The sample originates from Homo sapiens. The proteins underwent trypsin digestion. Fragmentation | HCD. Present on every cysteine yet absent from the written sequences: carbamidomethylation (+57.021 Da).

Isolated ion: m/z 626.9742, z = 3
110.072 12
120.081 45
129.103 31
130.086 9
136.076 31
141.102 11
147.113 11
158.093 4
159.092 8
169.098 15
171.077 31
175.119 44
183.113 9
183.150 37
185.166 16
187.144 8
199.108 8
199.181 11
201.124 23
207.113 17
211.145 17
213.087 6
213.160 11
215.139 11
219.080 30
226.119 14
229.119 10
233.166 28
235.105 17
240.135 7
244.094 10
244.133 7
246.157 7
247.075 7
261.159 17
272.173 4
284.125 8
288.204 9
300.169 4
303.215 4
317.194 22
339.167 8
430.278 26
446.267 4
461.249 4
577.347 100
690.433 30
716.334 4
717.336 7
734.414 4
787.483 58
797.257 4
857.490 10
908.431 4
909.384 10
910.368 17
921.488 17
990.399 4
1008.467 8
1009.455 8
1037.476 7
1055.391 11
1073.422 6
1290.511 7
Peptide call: DMQDNKEETPLFLAAR as its M+1 isotope
Certainty: 90%
Explained intensity: 39%; Source protein: Neurogenic locus notch homolog protein 2 (NOTCH2, Q04721); Residues: 2004-2019; Species: Homo sapiens; Order taken from the database: D1-M2, Q3-T9
Peak annotations: 577.347 y5, 787.483 y7, 120.081 F immonium, 175.119 y1, 219.080 a2, 690.433 y6, 430.278 y4, 317.194 y3, 247.075 b2, 246.157 y2, 1073.422 b9-H2O, 300.169 y3-NH3, 158.093 y1-NH3